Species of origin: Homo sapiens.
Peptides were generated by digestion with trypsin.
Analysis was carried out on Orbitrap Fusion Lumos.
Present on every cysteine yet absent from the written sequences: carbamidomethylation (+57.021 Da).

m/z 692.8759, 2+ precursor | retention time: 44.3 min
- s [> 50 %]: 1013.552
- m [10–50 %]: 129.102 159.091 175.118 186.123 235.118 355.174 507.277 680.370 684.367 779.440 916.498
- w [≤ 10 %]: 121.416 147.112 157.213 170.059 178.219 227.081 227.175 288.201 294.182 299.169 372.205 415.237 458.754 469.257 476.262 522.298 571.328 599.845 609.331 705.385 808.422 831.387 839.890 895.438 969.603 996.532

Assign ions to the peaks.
[(175.118, "y(1) +R"), (522.298, "y(4) +LSF"), (609.331, "y(5) +S"), (680.370, "y(6) +A"), (779.440, "y(7) +V"), (916.498, "y(8) +H"), (458.754, "y(8)++"), (1013.552, "y(9) +P"), (507.277, "y(9)++"), (571.328, "y(10)++ +K"), (599.845, "y(11)++ +G"), (372.205, "b(3) +WGK"), (469.257, "b(4) +P"), (705.385, "b(6) +HV"), (996.532, "y(9)-NH3"), (355.174, "b(3)-NH3"), (684.367, "precursor-NH3++"), (186.123, "GK internal"), (235.118, "PH internal"), (159.091, "imm(W)")]

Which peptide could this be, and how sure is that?
WGKPHVASLSFR (99%)